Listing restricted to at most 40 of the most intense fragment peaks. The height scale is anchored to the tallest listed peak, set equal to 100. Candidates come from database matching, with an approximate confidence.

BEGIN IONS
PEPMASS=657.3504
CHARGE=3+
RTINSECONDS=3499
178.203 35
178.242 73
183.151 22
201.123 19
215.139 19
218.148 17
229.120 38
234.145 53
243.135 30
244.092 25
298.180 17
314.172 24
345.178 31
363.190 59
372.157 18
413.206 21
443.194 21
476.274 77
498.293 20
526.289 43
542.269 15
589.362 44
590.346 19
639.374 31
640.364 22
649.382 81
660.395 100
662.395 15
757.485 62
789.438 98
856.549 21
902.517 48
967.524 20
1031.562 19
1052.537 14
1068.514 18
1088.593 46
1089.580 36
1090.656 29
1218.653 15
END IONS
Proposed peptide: LDSPIINEGELEAIIESK - near certain
Theoretical neutral mass: 1969.0256 Da
Explained intensity: 62%
Bond coverage: 13 of 17
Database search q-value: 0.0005
Neutral mass: 1969.029 Da
What each peak is: 234.145 (y2 +SK); 363.190 (y3 +E); 476.274 (y4 +I); 589.362 (y5 +I); 660.395 (y6 +A); 789.438 (y7 +E); 902.517 (y8 +L); 1031.562 (y9 +E); 1088.593 (y10 +G); 229.120 (b2 +LD); 413.206 (b4 +SP); 526.289 (b5 +I); 639.374 (b6 +I); 1068.514 (b10); 345.178 (y3-H2O); 201.123 (a2); 498.293 (a5); 215.139 (internal-EL-CO); 243.135 (internal-EL); 244.092 (internal-NE); 298.180 (internal-SPI); 314.172 (internal-LEA)

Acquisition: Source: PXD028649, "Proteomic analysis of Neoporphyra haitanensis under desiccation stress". The sample analysed here came from Pyropia haitanensis. Experimental condition: material: thalli; treatment: desiccation to 5% relative water content. The enzyme used for digestion was trypsin. Mass spectrometer Orbitrap Fusion Lumos, fragmentation HCD.